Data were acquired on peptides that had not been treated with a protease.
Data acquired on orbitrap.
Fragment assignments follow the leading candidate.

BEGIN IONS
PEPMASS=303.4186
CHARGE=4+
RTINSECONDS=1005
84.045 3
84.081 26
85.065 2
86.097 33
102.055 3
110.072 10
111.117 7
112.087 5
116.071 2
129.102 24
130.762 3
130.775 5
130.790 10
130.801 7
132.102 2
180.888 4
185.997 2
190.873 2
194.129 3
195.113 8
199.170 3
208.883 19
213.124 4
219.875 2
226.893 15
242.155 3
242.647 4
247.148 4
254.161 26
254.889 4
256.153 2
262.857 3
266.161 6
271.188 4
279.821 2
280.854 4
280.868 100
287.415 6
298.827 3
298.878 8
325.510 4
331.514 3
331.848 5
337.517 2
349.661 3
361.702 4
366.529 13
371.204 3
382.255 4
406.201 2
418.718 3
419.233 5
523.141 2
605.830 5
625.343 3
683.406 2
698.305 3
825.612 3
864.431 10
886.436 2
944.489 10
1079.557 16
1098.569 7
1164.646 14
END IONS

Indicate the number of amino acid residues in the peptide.
Number of residues: 10.

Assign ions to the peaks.
86.097: imm. L/I
84.081: imm. K-NH3
254.161: b2
1079.557: b9
110.072: imm. H
864.431: b7
112.087: imm. R-NH3
605.830: p(2+)
382.255: b3
247.148: b4-H2O(2+)
242.647: y4(2+)
84.045: imm. E-H2O
102.055: imm. E
331.514: b8(3+)
132.102: y1
406.201: y7-H2O(2+)
256.153: b4(2+)

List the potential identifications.
RPKETDHKSL (prob. 0.99)